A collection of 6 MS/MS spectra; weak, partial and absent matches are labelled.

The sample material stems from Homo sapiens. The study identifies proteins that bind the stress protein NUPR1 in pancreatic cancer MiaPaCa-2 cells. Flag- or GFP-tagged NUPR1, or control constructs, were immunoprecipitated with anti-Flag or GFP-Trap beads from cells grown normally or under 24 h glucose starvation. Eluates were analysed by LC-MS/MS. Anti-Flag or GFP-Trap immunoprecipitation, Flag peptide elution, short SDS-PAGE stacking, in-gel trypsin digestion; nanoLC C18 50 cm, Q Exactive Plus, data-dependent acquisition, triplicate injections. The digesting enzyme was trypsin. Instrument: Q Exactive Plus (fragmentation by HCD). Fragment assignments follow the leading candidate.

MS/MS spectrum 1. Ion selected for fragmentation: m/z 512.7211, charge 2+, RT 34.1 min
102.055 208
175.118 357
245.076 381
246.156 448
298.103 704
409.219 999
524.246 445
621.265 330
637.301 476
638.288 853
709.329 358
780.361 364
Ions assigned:
102.055,a1
175.118,y1
245.076,b2
246.156,y2
298.103,b3-H2O
409.219,y3
524.246,y4
621.265,y5-NH3
638.288,y5
709.329,y6
780.361,y7
Likeliest peptide: EDAANN(+0.98)YAR (prob. 98%)
Formula: C41H61N13O18
Precursor error: +1.8 ppm
Bond coverage: 7 of 8
Residues the ladder does not order: E1-D2

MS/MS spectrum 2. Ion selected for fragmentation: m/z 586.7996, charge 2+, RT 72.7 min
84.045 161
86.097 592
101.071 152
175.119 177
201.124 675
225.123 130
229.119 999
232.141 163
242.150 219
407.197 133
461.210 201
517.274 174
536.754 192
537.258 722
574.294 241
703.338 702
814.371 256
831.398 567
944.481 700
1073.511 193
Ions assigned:
84.045,immonium E-H2O
86.097,immonium L/I
101.071,immonium Q
175.119,y1
201.124,a2
229.119,b2
242.150,int LQ
407.197,y6-H2O++
461.210,y3
574.294,y4
703.338,y5
814.371,y6-NH3
831.398,y6
944.481,y7
1073.511,y8
Likeliest peptide: VELQELND(+57.02)R (prob. 65%)

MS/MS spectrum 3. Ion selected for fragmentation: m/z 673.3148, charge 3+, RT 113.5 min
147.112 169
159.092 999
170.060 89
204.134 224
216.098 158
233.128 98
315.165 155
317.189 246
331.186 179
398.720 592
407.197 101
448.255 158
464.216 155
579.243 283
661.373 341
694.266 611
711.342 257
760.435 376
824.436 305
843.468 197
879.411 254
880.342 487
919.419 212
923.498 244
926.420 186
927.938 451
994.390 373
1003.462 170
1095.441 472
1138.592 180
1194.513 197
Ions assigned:
147.112,y1
159.092,immonium W
216.098,int TN
233.128,a2
315.165,y2-H2O
464.216,y3
579.243,y4
694.266,y5
711.342,b12-H2O++
879.411,y14++
880.342,y6
919.419,y15-NH3++
923.498,b8
927.938,y15++
994.390,y7
1095.441,y8
1138.592,b10
Likeliest peptide: YPIEHGIITNWDDME(+57.02)K (prob. 60%); alternatively YPIEHGIITNWDDMEK(+57.02) (prob. 10%)
Too few site-determining ions to place the modification firmly.

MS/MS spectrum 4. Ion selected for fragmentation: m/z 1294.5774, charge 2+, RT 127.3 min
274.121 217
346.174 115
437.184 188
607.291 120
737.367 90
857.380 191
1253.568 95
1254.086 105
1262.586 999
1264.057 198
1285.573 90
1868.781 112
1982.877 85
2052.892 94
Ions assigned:
274.121,b2
437.184,b3
607.291,b5
737.367,y7
857.380,b7
1285.573,p-H2O++
1868.781,y17
2052.892,y19
Likeliest peptide: LC(+57.02)YVALDFEQEM(+15.99)ATAASSSSLEK with a sodium ion in place of a proton (+21.982 Da) (unlocalised) (prob. 40%)

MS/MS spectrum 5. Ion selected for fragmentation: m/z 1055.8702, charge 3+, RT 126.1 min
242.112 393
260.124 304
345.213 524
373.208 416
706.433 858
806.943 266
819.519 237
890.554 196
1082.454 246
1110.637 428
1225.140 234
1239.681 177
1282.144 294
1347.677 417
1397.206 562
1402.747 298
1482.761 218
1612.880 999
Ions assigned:
242.112,b3-H2O
260.124,b3
345.213,a4
373.208,b4
706.433,y6
806.943,y14++
819.519,y7
890.554,y8
1110.637,y10
1239.681,y11
1282.144,y24++
1347.677,y25++
1397.206,y26++
1402.747,y12
1612.880,y14
Likeliest peptide: TTGIVMD(-18.01)SGDGVTHTVPIYEGYALPHAILR (prob. 15%); alternatively TTGIVMDSGD(-18.01)GVTHTVPIYEGYALPHAILR (prob. 15%); alternatively TTGIVMDS(-18.01)GDGVTHTVPIYEGYALPHAILR (prob. 5%)
Too few site-determining ions to place the modification firmly.

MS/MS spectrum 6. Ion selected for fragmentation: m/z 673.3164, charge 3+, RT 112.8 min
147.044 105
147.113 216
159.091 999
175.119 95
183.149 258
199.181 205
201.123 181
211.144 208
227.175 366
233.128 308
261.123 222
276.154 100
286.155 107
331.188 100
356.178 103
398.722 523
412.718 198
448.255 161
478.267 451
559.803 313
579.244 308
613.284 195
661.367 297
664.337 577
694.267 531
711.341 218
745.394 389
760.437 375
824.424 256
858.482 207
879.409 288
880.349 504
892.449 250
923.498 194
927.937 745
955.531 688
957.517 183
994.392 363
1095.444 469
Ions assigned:
147.113,y1
159.091,immonium W
183.149,int PI-CO
199.181,int II-CO
211.144,int PI
227.175,int II
233.128,a2
261.123,b2
276.154,y2
579.244,y4
694.267,y5
711.341,b12-H2O++
879.409,y14++
880.349,y6
923.498,b8
927.937,y15++
994.392,y7
1095.444,y8
Likeliest peptide: YPIEHGIITNWDD(+57.02)MEK (prob. 45%); alternatively YPIEHGIITNWDDM(+57.02)EK (prob. 25%); alternatively YPIEHGIITNWDDME(+57.02)K (prob. 5%)
Too few site-determining ions to place the modification firmly.